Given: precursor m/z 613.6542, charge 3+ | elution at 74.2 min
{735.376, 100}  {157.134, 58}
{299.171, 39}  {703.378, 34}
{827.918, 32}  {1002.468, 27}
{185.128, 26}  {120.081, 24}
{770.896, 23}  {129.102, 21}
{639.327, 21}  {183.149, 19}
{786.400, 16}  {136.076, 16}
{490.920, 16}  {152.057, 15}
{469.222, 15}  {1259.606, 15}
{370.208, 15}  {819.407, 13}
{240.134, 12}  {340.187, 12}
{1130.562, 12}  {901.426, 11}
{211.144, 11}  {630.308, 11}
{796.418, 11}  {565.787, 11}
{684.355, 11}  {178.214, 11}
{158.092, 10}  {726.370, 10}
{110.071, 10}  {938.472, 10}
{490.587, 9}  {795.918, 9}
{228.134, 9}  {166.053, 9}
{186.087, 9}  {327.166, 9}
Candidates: {"ALNAPIEKTDFGIFRM[Oxidation]": "99%"}
Calculated mass: 1837.9397 Da
Explained intensity: 84%
Cleavages seen: 11 of 15
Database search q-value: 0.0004
Marked peaks:
m/z 120.08: imm F
m/z 157.13: a(2)
m/z 158.09: internal-NA-CO
m/z 166.05: y(1)
m/z 183.15: internal-PI-CO
m/z 185.13: b(2)
m/z 186.09: internal-NA
m/z 211.14: internal-PI
m/z 228.13: internal-LN
m/z 299.17: b(3)
m/z 340.19: internal-PIE
m/z 370.21: b(4)
m/z 469.22: y(3)
m/z 565.79: y(9)++
m/z 630.31: y(10)++
m/z 639.33: y(5)
m/z 684.36: internal-PIEKTD
m/z 703.38: y(12)-CH4SO++
m/z 726.37: y(12)-H2O++
m/z 735.38: y(12)++
m/z 770.90: y(13)++
m/z 786.40: y(6)
m/z 795.92: y(14)-CH4SO++
m/z 796.42: y(14)-CH4SO++ M+1
m/z 819.41: y(14)-NH3++
m/z 827.92: y(14)++
m/z 901.43: y(7)
m/z 938.47: y(8)-CH4SO
m/z 1002.47: y(8)
m/z 1130.56: y(9)
m/z 1259.61: y(10)

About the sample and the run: Biological source: Homo sapiens. Recorded for this sample: extract: HLA-I bound peptides (immunoprecipitation). Note that the peptides were measured with no protease digestion. Spectra were recorded on Orbitrap Fusion Lumos using HCD fragmentation.